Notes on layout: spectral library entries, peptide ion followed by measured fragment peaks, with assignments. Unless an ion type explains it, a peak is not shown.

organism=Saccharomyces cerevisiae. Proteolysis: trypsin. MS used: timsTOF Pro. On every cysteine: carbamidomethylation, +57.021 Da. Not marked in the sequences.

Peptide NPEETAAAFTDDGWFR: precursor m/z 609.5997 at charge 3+
322.185 <73> [y2]  324.120 <79> [b3-NH3]  341.145 <89> [b3]  389.129 <50> [int. TDDG]  470.188 <69> [b4]  508.265 <224> [y3]  513.222 <91> [y8-H2O 2+]  553.223 <131> [b5-H2O]  554.207 <94> [b5-NH3]  565.286 <762> [y4]
571.229 <137> [b5]  584.261 <88> [y10-H2O 2+]  624.264 <169> [b6-H2O]  642.266 <252> [b6]  663.291 <47> [y5-NH3]  670.297 <79> [y12-H2O 2+]  680.315 <655> [y5]  713.305 <567> [b7]  766.331 <264> [b8-H2O]  767.325 <146> [b8-NH3]
784.346 <627> [b8]  795.339 <999> [y6]  878.365 <47> [y7-H2O]  896.385 <807> [y7]
Conf.: 90%

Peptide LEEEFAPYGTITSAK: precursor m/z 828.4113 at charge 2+
215.142 <47> [a2]  243.134 <43> [b2]  388.131 <57> [int. EEE]  406.163 <52> [int. EEF]  406.229 <131> [y4]  469.252 <42> [y9 2+]  473.224 <42> [a4]  501.219 <241> [b4]  620.288 <63> [a5]  648.289 <117> [b5]
677.381 <56> [y7]  719.322 <280> [b6]  840.442 <57> [y8]  937.499 <999> [y9]  1008.531 <371> [y10]
Conf.: 99%

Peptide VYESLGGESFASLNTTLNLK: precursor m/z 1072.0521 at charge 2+
243.168 <13> [y2-NH3]  263.139 <121> [b2]  374.240 <167> [y3]  380.147 <18> [int. YES]  392.178 <19> [b3]  416.213 <21> [int. SLNT]  461.201 <55> [b4-H2O]  479.213 <56> [b4]  493.227 <15> [int. YESL]  574.286 <94> [b5-H2O]
588.369 <74> [y5]  592.297 <130> [b5]  649.313 <48> [b6]  689.420 <52> [y6]  706.333 <59> [b7]  767.398 <14> [y15-H2O 2+]  803.453 <183> [y7]  807.387 <12> [a8]  817.384 <19> [b8-H2O]  832.953 <15> [y16 2+]
835.380 <195> [b8]  916.543 <94> [y8]  922.403 <44> [b9]  1003.563 <12> [y9]  1074.613 <60> [y10]  1140.519 <12> [b11]  1221.685 <41> [y11]  1308.729 <31> [y12]  1551.829 <12> [y15]  1880.953 <120> [y18]
2143.092 <999> [precursor]
Conf.: 99%